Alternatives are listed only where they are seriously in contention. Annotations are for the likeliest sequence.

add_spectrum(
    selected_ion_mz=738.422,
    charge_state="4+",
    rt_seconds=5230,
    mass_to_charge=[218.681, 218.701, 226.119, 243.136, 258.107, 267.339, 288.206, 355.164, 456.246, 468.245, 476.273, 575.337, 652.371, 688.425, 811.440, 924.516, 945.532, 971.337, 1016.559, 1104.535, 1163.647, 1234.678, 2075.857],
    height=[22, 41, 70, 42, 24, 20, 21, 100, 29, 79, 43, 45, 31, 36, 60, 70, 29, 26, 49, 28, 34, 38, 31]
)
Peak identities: y4 at 476.273, y5 at 575.337, y6 at 688.425, y8 at 945.532, y9 at 1016.559, y10 at 1163.647, y11 at 1234.678, b4 at 456.246, b7 at 811.440, b8 at 924.516, internal-PQ at 226.119, internal-EL at 243.136, internal-EQ at 258.107, internal-PQE at 355.164, internal-PQEL at 468.245, internal-PQELLA at 652.371
Proposed peptide: VVEQLQNLIVPQELLAFAQEIVSELK (0.90)
Elemental formula: C135H224N32O41
Calculated mass: 2949.6427 Da
Matched intensity: 80%
Bond coverage: 10 of 25
Source protein: Apolipophorins (Q9U943)
Residues the ladder does not order: V1-Q4, L5-N7, I9-L15, Q19-E20, S23-K26

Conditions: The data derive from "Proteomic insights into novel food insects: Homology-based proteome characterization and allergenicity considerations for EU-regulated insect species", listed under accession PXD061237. Recorded for this sample: material: dried whole insect powder. The digestion used trypsin. These spectra were measured on Q Exactive HF.